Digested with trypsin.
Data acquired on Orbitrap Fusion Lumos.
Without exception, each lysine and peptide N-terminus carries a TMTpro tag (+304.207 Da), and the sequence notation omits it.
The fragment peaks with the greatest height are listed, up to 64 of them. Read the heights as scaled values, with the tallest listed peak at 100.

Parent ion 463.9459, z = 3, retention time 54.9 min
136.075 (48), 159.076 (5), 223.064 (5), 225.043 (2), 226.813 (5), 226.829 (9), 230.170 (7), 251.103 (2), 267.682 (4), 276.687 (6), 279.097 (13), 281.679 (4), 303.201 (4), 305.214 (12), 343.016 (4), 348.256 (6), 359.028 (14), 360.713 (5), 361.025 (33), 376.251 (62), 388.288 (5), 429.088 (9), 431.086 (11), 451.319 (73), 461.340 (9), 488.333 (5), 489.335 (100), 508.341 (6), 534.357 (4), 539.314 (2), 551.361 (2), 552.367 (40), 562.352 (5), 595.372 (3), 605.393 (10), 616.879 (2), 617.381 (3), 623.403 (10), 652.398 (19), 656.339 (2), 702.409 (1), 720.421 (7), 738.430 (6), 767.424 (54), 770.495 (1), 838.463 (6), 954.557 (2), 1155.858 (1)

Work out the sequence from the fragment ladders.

The 3+ precursor at m/z 463.9459 corresponds to a neutral mass of 1388.816 Da.

y series, reading in from the C-terminus, initial value water plus a proton (19.018):
y1 451.319: +432.301 = K(+304.21)
y2 552.367: +101.048 = T
y3 623.403: +71.036 = A
y4 738.430: +115.027 = D
Intact peptide (MH+) less the final y ion: 651.39 = an unread stretch

Start at 1.007 (a proton) and follow the b series from the N-terminus:
b1 376.251: +375.244 = A with the terminal +304.21
b2 489.335: +113.084 = L/I
b3 652.398: +163.063 = Y
b4 767.424: +115.026 = D
b5 838.463: +71.039 = A
Taking water and the last b ion from MH+ leaves 533.35 = possibly K(+304.21) + T (order not shown)

Matched to ALYDATK, 1388.816 Da calc. Telling L from I takes more than these masses.

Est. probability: 0.99
What each peak is:
451.319	y1 +K
552.367	y2 +T
276.687	y2^2+
623.403	y3 +A
738.430	y4 +D
376.251	b1 +A
489.335	b2 +L
652.398	b3 +Y
767.424	b4 +D
838.463	b5 +A
534.357	y2-H2O
267.682	y2-H2O^2+
605.393	y3-H2O
303.201	y3-H2O^2+
720.421	y4-H2O
360.713	y4-H2O^2+
348.256	a1
461.340	a2
251.103	int(YD-CO)
279.097	int(YD)
136.075	imm(Y)
305.214	whole tag